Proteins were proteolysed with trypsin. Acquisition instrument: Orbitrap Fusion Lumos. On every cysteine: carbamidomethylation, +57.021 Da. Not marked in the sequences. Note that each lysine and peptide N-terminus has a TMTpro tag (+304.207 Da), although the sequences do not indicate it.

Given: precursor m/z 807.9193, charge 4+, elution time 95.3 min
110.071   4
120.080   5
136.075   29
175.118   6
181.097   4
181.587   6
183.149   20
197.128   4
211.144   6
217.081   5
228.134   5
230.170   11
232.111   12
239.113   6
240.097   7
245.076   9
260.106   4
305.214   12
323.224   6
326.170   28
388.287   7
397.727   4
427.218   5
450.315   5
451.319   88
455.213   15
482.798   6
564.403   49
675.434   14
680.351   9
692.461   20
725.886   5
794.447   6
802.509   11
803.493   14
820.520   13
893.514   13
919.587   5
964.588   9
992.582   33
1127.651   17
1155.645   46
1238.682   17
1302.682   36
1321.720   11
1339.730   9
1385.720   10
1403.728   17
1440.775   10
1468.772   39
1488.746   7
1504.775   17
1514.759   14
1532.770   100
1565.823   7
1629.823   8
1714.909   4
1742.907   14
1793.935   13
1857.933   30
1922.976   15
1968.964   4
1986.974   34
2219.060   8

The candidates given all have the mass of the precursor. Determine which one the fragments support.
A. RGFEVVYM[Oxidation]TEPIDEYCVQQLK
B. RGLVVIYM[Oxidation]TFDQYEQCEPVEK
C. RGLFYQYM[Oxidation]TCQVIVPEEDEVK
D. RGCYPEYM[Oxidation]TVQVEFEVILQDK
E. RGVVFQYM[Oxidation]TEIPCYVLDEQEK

Answer: A (RGFEVVYM[Oxidation]TEPIDEYCVQQLK).

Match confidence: 99%
Peak assignments:
1532.77 → b10+
451.32 → y1+
564.40 → y2+
1155.65 → b7+
1468.77 → b10-CH4SO+
1302.68 → b8+
1986.97 → b14+
992.58 → b6+
1857.93 → b13+
136.08 → imm. Y
326.17 → internal PID
183.15 → internal PI-CO
692.46 → y3+
1504.78 → a10+
1127.65 → a7+
1238.68 → b8-CH4SO+
1403.73 → b9+
455.21 → internal EPID
1922.98 → b14-CH4SO+
675.43 → y3-NH3+
803.49 → y4-NH3+
1742.91 → b12+
1514.76 → b10-H2O+
893.51 → b5+
820.52 → y4+
1793.94 → b13-CH4SO+
232.11 → internal CV-CO
305.21 → tag ion
802.51 → y4-H2O+
1385.72 → b9-H2O+
964.59 → a6+
245.08 → internal DE
1339.73 → b9-CH4SO+
1629.82 → b11+
2219.06 → y15-H2O+
1565.82 → b11-CH4SO+
211.14 → internal PI
794.45 → b4+
919.59 → y5+
217.08 → internal DE-CO
228.13 → internal VQ
120.08 → imm. F
1968.96 → b14-H2O+
397.73 → b4++
260.11 → internal CV
1714.91 → a12+